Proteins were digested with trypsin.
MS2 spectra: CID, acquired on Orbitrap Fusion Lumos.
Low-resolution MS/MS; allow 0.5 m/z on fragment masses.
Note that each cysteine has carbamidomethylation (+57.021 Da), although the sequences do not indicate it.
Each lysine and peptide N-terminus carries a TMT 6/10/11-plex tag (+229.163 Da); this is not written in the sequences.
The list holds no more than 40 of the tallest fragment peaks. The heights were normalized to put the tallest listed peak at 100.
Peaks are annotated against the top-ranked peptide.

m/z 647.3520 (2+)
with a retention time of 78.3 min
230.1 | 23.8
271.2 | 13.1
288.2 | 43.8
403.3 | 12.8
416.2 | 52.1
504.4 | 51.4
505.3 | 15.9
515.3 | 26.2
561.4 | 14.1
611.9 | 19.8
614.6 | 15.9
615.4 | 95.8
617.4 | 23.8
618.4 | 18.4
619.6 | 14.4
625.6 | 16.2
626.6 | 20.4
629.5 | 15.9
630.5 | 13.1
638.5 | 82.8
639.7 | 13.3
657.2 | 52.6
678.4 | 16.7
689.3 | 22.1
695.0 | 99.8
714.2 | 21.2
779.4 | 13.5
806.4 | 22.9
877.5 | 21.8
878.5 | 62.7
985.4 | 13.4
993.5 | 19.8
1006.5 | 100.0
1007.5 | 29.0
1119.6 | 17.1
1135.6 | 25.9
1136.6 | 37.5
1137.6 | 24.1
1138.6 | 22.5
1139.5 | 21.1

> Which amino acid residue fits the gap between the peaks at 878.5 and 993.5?
The residue matching the gap of 115.0 is aspartate (D), residue mass 115.0.

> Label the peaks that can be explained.
b7+ 1006.5; prec-H2O++ 638.5; y7+ 878.5; b2+ 416.2; y2+ 288.2; b7+ M+1 1007.5; b3+ 515.3; b5+ 806.4; b6+ 877.5; y8+ 993.5; b8+ 1119.6; b4+ 678.4; y6+ 779.4; y2-NH3+ 271.2

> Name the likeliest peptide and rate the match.
ADVYQAELR
Confidence in the match: very strong, 99%

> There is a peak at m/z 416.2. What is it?
Peak at m/z 416.2, assigned b2+: the first 2 residues (AD), charge 1+.

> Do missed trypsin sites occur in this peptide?
Count: 0.